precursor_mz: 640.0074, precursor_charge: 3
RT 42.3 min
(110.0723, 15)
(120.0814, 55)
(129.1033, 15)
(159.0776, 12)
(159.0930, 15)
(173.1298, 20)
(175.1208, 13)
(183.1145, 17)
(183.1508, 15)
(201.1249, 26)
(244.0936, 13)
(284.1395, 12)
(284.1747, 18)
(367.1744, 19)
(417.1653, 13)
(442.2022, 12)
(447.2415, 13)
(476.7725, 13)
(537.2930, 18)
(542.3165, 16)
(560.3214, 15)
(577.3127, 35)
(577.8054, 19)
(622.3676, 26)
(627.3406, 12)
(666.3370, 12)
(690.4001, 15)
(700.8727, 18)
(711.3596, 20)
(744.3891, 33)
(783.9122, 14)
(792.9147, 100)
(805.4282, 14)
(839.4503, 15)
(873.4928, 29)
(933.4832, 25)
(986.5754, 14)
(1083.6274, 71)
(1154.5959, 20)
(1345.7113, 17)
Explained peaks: y2 284.1747, y3 447.2415, y4 560.3214, y7 873.4928, y8 986.5754, y9 1083.6274, y9++ 542.3165, y11 1345.7113, b2 201.1249, y1-H2O 129.1033, b2-H2O 183.1145, a2 173.1298, SDVD internal 417.1653, imm. H 110.0723, imm. F 120.0814
Putative peptide: ISASDVDFPIDVVLYHK
Confidence: 99%
Modified residues: none; Molecular formula: C89H136N20O27; Share of listed intensity explained: 41%; Bonds covered: 8 of 16; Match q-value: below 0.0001; Precursor neutral mass: 1917.000 Da; Stretches of unproven order: I1-S2, A3-V6, D7-F8, D11-V13, H16-K17
Further peaks fit a co-eluting peptide: HQTPLLDQLETGPWPSFVSDIKQEAAHR (5+), giving y1 175.1208, b3 367.1744, b5 577.3127, b6 690.4001, y6 711.3596, b7 805.4282, y7 839.4503, b8 933.4832, y10 1154.5959

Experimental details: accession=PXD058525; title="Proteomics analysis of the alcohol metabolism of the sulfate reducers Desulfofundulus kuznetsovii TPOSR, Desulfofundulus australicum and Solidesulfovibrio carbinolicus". Proteolysis was carried out with trypsin. Instrument: Orbitrap Exploris 480 (fragmentation by HCD).